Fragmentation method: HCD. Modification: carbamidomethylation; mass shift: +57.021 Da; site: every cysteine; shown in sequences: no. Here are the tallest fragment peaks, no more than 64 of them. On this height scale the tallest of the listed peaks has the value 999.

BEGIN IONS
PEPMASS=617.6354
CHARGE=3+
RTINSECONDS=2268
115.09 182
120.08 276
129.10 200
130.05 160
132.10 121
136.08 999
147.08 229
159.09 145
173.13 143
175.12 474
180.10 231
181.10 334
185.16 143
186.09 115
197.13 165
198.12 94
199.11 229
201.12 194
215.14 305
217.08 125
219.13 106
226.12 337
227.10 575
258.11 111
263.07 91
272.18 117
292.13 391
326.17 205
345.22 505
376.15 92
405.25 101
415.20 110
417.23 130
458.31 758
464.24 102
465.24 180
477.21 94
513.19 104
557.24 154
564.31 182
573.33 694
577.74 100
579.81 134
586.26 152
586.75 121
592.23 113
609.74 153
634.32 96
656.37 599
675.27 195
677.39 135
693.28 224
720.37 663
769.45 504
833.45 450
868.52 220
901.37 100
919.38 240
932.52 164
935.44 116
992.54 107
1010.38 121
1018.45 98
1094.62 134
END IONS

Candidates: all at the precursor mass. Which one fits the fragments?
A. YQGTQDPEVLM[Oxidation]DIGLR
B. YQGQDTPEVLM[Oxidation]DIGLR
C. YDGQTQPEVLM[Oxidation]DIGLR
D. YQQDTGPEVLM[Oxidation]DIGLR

B. How many b and y ions does each candidate match? 13 for A, 15 for B, 12 for C and 13 for D.

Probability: 99%
Fragment assignments:
y1 +R: 175.12
y3 +GL: 345.22
y4 +I: 458.31
y5 +D: 573.33
y6 +M[Oxidation]: 720.37
y7 +L: 833.45
y7²⁺: 417.23
y8 +V: 932.52
y10²⁺ +PE: 579.81
b2 +YQ: 292.13
b4 +GQ: 477.21
b5 +D: 592.23
b6 +T: 693.28
b8 +PE: 919.38
b9 +V: 1018.45
y6-CH4SO: 656.37
y7-CH4SO: 769.45
y8-CH4SO: 868.52
y10-CH4SO: 1094.62
b6-H2O: 675.27
b8-H2O: 901.37
TP-H2O internal: 181.10
QG internal: 186.09
TP internal: 199.11
DT internal: 217.08
PE internal: 227.10
M[Oxidation]D internal: 263.07
PEV internal: 326.17
LM[Oxidation]D internal: 376.15
Y immonium: 136.08